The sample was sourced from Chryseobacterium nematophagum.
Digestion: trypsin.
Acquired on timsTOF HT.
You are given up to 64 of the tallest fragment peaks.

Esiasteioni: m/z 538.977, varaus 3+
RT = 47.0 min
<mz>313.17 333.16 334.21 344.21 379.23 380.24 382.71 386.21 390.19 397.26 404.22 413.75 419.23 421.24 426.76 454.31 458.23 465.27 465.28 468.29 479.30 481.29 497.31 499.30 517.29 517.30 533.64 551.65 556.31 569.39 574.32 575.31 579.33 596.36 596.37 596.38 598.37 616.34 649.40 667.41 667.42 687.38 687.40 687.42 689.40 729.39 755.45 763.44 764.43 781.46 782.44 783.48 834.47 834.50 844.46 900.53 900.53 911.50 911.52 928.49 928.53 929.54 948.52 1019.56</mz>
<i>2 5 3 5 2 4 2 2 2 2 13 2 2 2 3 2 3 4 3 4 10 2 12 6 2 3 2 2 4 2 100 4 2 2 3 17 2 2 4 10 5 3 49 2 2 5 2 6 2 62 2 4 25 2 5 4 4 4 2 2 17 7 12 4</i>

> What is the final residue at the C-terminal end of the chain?
Lysine, K.

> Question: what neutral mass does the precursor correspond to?
The expression (m/z − 1.00728) × 3 evaluates to 1613.909 Da.

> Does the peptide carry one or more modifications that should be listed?
Modifications to report: none.

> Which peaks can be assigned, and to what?
y4 = 404.22, y5 +L = 517.29, y6 +G = 574.32, y7 +I = 687.40, y7 2+ = 344.21, y8 +F = 834.47, y9 +N = 948.52, y10 +A = 1019.56, b5 = 497.31, b6 +V = 596.38, b7 +A = 667.41, b7 2+ = 334.21, b8 +N = 781.46, b9 +F = 928.53, y4-H2O = 386.21, y6-H2O = 556.31, b4-NH3 = 379.23, b5-H2O = 479.30, b7-H2O = 649.40, b8-H2O = 763.44, b8-NH3 = 764.43, b8-NH3 2+ = 382.71, b9-NH3 = 911.50, a9 = 900.53

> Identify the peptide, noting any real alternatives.
KAPVTVANFIGLAEGK
Estimated confidence: 0.99

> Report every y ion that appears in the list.
y4, y5, y6, y7, y8, y9 and y10.

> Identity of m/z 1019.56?
m/z 1019.56, ion y10, the last 10 residues (ANFIGLAEGK), charge 1+.